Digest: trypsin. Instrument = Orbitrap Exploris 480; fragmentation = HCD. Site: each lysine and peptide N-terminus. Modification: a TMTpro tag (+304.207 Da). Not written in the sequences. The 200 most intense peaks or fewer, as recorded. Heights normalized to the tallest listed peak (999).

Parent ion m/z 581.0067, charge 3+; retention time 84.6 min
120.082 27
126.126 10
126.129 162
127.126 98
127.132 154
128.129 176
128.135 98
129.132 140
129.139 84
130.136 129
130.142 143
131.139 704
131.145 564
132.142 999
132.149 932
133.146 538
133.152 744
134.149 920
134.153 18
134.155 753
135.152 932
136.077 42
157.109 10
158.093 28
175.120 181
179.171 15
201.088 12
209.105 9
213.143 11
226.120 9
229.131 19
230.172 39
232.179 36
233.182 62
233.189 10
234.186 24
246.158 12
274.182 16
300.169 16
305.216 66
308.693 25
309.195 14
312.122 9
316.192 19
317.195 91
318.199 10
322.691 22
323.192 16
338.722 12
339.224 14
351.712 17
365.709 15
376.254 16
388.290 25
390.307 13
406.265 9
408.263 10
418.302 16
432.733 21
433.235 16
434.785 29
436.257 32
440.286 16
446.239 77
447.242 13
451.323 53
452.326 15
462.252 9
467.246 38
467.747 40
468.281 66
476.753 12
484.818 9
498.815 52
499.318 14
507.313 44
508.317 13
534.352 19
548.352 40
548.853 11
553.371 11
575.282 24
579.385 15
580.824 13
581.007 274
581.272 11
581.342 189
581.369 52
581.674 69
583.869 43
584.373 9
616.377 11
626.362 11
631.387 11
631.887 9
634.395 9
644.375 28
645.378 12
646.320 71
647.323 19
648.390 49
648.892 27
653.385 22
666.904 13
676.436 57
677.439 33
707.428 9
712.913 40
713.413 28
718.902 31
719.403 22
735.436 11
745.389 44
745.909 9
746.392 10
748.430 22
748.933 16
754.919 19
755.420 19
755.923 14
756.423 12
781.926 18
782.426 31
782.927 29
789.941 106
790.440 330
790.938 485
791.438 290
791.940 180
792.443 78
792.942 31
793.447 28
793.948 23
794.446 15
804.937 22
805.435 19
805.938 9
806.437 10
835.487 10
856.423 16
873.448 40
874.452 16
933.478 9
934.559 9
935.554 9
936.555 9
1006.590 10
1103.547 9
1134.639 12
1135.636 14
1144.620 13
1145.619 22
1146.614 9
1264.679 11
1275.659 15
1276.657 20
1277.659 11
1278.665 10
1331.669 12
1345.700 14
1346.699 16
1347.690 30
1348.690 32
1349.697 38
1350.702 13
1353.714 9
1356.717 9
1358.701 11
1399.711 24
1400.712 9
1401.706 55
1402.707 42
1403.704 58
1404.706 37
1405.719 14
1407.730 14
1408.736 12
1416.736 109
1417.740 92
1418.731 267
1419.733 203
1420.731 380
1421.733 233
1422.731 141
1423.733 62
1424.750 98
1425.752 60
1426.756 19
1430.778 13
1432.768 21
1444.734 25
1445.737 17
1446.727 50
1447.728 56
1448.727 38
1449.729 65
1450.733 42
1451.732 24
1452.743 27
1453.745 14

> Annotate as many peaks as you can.
y1 +R (175.120), y2 +A (246.158), y3 +A (317.195), y4 +E (446.239), y5 +E (575.282), y6 +A (646.320), y7 +V (745.389), y8 +Q (873.448), y9(2+) +K (653.385), b1 +M (436.257), b2(2+) +K (434.785), b3(2+) +Q (498.815), b4(2+) +V (548.352), b5(2+) +A (583.869), b6(2+) +E (648.390), b7(2+) +E (712.913), b8(2+) +A (748.430), y1-18 (157.109), y1-17 (158.093), y2-17 (229.131), y3-17 (300.169), y8-17 (856.423), y9-18(2+) (644.375), a1 (408.263), precursor(3+) (581.007), whole tag (305.216), tag reporter (126.126), tag reporter (126.129), tag reporter (127.126), tag reporter (127.132), tag reporter (128.129), tag reporter (128.135), tag reporter (129.132), tag reporter (129.139), tag reporter (130.136), tag reporter (130.142), tag reporter (131.139), tag reporter (131.145), tag reporter (132.142), tag reporter (132.149), tag reporter (133.146), tag reporter (133.152), tag reporter (134.149), tag reporter (134.153), tag reporter (134.155), tag reporter (135.152), y3 isotope (318.199), y4 isotope (447.242), b3(2+) isotope (499.318), b4(2+) isotope (548.853), precursor(3+) isotope (581.342), precursor(3+) 2nd isotope (581.674), b5(2+) isotope (584.373), y6 isotope (647.323), b6(2+) isotope (648.892), b7(2+) isotope (713.413), y7 isotope (746.392), b8(2+) isotope (748.933), y8 isotope (874.452)

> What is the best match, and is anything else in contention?
#1 MKQVAEEAAR - 0.99

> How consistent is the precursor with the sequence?
The expected m/z is 581.0023, making the error +7.7 ppm.

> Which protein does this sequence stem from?
Plectin (Plec, Q9QXS1), residues 2418 to 2427.